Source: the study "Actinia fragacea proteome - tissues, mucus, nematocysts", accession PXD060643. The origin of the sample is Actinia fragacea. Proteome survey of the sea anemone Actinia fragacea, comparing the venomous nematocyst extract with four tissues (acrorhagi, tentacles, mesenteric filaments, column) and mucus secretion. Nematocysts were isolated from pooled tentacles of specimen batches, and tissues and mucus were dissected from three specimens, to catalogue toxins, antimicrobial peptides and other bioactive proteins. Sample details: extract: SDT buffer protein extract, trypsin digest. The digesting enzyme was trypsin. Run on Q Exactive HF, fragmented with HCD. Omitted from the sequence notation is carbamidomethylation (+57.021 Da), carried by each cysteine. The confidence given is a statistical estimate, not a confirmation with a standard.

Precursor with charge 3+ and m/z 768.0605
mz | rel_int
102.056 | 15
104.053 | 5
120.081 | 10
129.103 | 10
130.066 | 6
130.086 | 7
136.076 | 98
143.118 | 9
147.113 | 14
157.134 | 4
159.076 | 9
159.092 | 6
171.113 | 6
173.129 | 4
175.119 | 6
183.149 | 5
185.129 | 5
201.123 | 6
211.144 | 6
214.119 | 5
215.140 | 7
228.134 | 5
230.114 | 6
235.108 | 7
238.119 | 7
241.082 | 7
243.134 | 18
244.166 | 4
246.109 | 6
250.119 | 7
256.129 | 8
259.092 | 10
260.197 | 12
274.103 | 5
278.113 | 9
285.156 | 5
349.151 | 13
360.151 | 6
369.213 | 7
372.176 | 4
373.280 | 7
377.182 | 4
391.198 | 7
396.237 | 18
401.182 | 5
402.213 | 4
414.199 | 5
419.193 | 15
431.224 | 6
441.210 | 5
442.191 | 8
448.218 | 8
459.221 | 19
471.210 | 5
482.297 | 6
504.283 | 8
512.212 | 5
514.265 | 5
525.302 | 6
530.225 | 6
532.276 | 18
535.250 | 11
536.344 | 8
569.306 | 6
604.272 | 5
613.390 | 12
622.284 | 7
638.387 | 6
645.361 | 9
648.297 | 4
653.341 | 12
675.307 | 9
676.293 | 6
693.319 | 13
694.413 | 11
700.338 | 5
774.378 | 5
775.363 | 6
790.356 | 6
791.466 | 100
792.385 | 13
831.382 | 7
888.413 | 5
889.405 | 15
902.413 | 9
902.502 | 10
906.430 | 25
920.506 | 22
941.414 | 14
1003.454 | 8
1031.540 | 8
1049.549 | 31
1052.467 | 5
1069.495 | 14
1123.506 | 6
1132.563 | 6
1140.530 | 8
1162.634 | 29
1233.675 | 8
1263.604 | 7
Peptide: TGSNVYAVNYALEEPGTYILK (prob. 0.99)
Formula: C105H160N24O34 | Calculated monoisotopic mass: 2301.1529 Da | Mass error: +2.9 ppm | Intensity explained: 76% | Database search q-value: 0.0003 | Protein: Filamin-A-like (LOC116305872, A0A6P8IWE9) | Position in protein: 2886-2906 | Observed mass: 2301.160 Da
Peaks accounted for: y7 (791.466), imm Y (136.076), y9 (1049.549), y10 (1162.634), b9 (906.430), y8 (920.506), b5 (459.221), PGTYI internal (532.276), LE internal (243.134), y7(2+) (396.237), PGTY internal (419.193), b9-17 (889.405), imm E (102.056), y1 (147.113), b10 (1069.495), b8 (792.385), b7 (693.319), NYA internal (349.151), y2 (260.197), y6 (694.413), y8-18 (902.502), y1-18 (129.103), EE internal (259.092), PGTYIL internal (645.361), b2 (159.076), AV-28 internal (143.118), NY internal (278.113), b7-18 (675.307), y9-18 (1031.540), b5-17 (442.191), y11 (1233.675), NVYA internal (448.218), b11 (1140.530), y4 (536.344), PGT internal (256.129), y3 (373.280), b6 (622.284), EE-18 internal (241.082), NY-28 internal (250.119), y1-17 (130.086), LE-28 internal (215.140), YA internal (235.108), PGT-18 internal (238.119), b11-17 (1123.506), AV internal (171.113), b7-17 (676.293), a5 (431.224), b4 (360.151), b3 (246.109), b8-17 (775.363), AVN internal (285.156), NV internal (214.119), b9-18 (888.413), b10-17 (1052.467), b6-18 (604.272), AL internal (185.129), b5-18 (441.210), b8-18 (774.378), AL-28 internal (157.134), LEE internal (372.176), NVY internal (377.182)